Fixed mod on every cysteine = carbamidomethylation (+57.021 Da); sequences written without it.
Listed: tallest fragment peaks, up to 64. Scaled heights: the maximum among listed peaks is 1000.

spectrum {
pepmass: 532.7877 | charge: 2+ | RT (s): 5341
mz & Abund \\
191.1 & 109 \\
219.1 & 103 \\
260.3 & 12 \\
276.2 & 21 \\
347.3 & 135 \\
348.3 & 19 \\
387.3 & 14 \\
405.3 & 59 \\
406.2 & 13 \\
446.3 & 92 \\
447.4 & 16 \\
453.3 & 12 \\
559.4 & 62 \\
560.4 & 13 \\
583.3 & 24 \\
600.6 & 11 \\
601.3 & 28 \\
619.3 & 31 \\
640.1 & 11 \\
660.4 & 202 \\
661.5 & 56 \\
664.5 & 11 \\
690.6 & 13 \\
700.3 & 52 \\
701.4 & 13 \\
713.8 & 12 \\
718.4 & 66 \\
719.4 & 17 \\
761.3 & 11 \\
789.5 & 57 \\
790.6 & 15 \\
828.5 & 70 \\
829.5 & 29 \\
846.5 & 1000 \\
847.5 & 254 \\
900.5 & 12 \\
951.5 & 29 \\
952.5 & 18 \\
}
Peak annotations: 347.3 -> y3 +SLK, 446.3 -> y4 +V, 559.4 -> y5 +L, 660.4 -> y6 +T, 789.5 -> y7 +E, 846.5 -> y8 +G, 219.1 -> b2 +SM, 276.2 -> b3 +G, 405.3 -> b4 +E, 619.3 -> b6 +TL, 718.4 -> b7 +V, 828.5 -> y8-H2O, 601.3 -> b6-H2O, 700.3 -> b7-H2O, 191.1 -> a2, 406.2 -> b4 iso1, 447.4 -> y4 iso1, 560.4 -> y5 iso1, 661.5 -> y6 iso1, 701.4 -> b7-H2O iso1, 719.4 -> b7 iso1, 790.6 -> y7 iso1, 847.5 -> y8 iso1
Candidates: {"SMGETLVSLK": "very strong"}
Calculated mass: 1063.5583 Da
Backbone bonds with an ion: 6 of 9
Source protein: Putative septation protein SpoVG (spoVG, Q6MJH6)
Taxon: Bdellovibrio bacteriovorus
Neutral mass: 1063.561 Da
Order not fixed by the main ion series: S1-M2, S8-K10

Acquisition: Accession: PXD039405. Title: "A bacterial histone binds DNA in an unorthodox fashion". Conditions of this sample: organism: Bdellovibrio bacteriovorus; material: cells; extract: sucrose gradient top fraction (soluble cytosolic proteins); method: LTQ Orbitrap Velos, CID, 120 min stepped gradient. Peptides were produced with trypsin as the protease. Tandem mass spectra were obtained by CID. Expect fragment mass errors of up to 0.5 m/z.